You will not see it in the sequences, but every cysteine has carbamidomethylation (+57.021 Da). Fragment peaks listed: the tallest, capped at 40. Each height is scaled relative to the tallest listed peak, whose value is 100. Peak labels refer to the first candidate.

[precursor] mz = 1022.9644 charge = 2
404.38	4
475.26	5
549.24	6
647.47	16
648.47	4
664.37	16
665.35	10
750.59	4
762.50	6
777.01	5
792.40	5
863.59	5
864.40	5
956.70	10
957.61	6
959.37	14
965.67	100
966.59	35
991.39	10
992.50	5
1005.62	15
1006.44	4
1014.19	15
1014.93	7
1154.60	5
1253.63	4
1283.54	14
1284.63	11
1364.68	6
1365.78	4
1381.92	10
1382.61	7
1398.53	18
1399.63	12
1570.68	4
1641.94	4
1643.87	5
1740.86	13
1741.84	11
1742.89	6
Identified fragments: 404.38 -> y4+ | 475.26 -> y5+ +A | 647.47 -> y7+ +TA | 762.50 -> y8+ +D | 1253.63 -> y12+ | 1381.92 -> y13+ +Q | 965.67 -> y17++ | 549.24 -> b4+ | 664.37 -> b5+ +D | 792.40 -> b6+ +Q | 863.59 -> b7+ +A | 991.39 -> b8+ +Q | 1154.60 -> b9+ +Y | 1283.54 -> b10+ +E | 1398.53 -> b11+ +D | 750.59 -> b12++ +T | 1570.68 -> b13+ +A | 1641.94 -> b14+ +A | 1740.86 -> b15+ +V | 1364.68 -> y13-NH3+ | 956.70 -> y17-H2O++ | 1014.19 -> precursor-H2O++ | 648.47 -> y7+ 13C | 992.50 -> b8+ 13C | 1284.63 -> b10+ 13C | 1365.78 -> y13-NH3+ 13C | 1399.63 -> b11+ 13C | 1741.84 -> b15+ 13C
What it could be:
1. DYRNDQAQYEDTAAVTGK - very high
Monoisotopic mass: 2043.9134 Da; Precursor error: +0.4 ppm; Cleavages seen: 13 of 17; Observed mass: 2043.914 Da; Residues the ladder does not order: Y2-N4, T16-K18

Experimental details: Sample organism: Magallana gigas. The sample: material: gill mitochondria; extract: phosphoprotein-enriched mitochondrial proteins. Digest: trypsin. The fragment scans are low resolution (about ±0.5 m/z).